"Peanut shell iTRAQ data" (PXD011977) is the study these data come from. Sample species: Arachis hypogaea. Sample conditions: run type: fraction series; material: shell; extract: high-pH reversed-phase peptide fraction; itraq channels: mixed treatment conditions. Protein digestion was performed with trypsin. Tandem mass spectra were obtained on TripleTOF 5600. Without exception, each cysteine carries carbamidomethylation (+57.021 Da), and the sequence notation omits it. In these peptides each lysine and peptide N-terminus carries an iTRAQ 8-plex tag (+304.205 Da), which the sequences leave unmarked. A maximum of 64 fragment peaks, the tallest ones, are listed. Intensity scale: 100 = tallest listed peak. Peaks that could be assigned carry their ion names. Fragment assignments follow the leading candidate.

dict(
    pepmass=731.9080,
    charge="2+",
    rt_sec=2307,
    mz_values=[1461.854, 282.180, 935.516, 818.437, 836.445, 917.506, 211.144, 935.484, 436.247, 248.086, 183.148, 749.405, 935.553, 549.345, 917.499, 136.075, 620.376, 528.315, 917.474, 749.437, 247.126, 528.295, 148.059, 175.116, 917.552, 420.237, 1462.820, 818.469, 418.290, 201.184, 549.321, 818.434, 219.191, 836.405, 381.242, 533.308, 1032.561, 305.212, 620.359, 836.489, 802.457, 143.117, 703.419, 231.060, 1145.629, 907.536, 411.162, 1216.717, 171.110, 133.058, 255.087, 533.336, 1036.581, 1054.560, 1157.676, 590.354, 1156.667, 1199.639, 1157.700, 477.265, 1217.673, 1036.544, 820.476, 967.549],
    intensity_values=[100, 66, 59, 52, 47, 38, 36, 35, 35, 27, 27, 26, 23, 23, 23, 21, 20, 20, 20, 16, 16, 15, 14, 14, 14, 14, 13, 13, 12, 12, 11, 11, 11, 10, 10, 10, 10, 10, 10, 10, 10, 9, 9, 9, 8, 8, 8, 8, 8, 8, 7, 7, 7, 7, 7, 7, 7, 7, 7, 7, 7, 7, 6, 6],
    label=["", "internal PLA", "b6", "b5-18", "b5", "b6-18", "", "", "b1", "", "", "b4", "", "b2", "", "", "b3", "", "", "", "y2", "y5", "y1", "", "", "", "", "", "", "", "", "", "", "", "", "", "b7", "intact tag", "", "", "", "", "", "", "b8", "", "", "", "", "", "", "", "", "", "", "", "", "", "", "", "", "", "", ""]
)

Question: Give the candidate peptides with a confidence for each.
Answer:
#1 MLAESVPLAVE	almost certain, 99%

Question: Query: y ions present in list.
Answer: y1, y2 and y5.

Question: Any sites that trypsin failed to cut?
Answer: No, none.